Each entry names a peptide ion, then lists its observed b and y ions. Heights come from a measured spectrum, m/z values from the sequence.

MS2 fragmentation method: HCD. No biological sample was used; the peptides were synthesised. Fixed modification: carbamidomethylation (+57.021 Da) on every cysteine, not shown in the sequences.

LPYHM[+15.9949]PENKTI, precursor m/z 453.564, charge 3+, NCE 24
132.102 ... 3 "y1";
211.144 ... 3 "b2";
233.150 ... 4 "y2";
329.655 ... 4 "b5++";
351.195 ... 4 "y6++";
424.713 ... 3 "y7++";
442.702 ... 1 "b7++";
475.287 ... 3 "y4";
493.242 ... 4 "y8++";
511.266 ... 3 "b4";
563.771 ... 2 "b9++";
574.774 ... 18 "y9++";
614.295 ... 11 "b10++";
623.300 ... 100 "y10++";
658.302 ... 2 "b5";
701.383 ... 8 "y6";
848.418 ... 2 "y7"

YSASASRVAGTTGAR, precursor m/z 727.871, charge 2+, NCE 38
175.119 ... 100 "y1";
246.156 ... 7 "y2";
251.103 ... 56 "b2";
303.178 ... 10 "y3";
322.140 ... 8 "b3";
404.225 ... 16 "y4";
409.172 ... 8 "b4";
505.273 ... 6 "y5";
562.294 ... 38 "y6";
567.305 ... 9 "y12++";
602.823 ... 10 "y13++";
633.331 ... 76 "y7";
646.339 ... 16 "y14++";
723.342 ... 24 "b7";
732.400 ... 61 "y8";
893.448 ... 13 "b9";
950.469 ... 7 "b10";
1051.517 ... 7 "b11";
1209.586 ... 20 "b13";
1280.623 ... 15 "b14"

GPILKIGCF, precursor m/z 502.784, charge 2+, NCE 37
155.081 ... 100 "b2";
166.086 ... 15 "y1";
268.166 ... 21 "b3";
326.117 ... 21 "y2";
381.250 ... 4 "b4";
383.138 ... 8 "y3";
474.273 ... 3 "y8++";
496.222 ... 15 "y4";
509.345 ... 1 "b5";
622.429 ... 3 "b6";
624.317 ... 44 "y5";
679.450 ... 2 "b7";
737.401 ... 52 "y6";
839.481 ... 2 "b8";
850.486 ... 19 "y7"

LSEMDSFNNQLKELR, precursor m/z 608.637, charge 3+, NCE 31
175.119 ... 29 "y1";
201.123 ... 50 "b2";
288.203 ... 63 "y2";
330.166 ... 19 "b3";
417.246 ... 48 "y3";
450.767 ... 9 "y7++";
507.788 ... 34 "y8++";
545.341 ... 37 "y4";
581.322 ... 40 "y9++";
624.838 ... 90 "y10++";
658.425 ... 33 "y5";
682.352 ... 100 "y11++";
747.872 ... 92 "y12++";
786.483 ... 17 "y6";
812.393 ... 66 "y13++";
855.909 ... 92 "y14++";
900.526 ... 32 "y7";
1014.569 ... 47 "y8";
1161.637 ... 15 "y9";
1248.670 ... 14 "y10";
1363.696 ... 14 "y11"

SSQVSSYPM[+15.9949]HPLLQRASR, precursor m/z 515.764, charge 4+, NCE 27
175.071 ... 17 "b2";
303.130 ... 17 "b3";
402.198 ... 11 "b4";
441.243 ... 75 "y11+++";
470.788 ... 22 "y8++";
489.230 ... 3 "b5";
495.598 ... 30 "y12+++";
524.609 ... 15 "y13+++";
539.317 ... 15 "y9++";
553.619 ... 91 "y14+++";
586.642 ... 35 "y15+++";
612.835 ... 6 "y10++";
661.362 ... 100 "y11++";
742.893 ... 11 "y12++";
786.409 ... 18 "y13++";
829.925 ... 28 "y14++"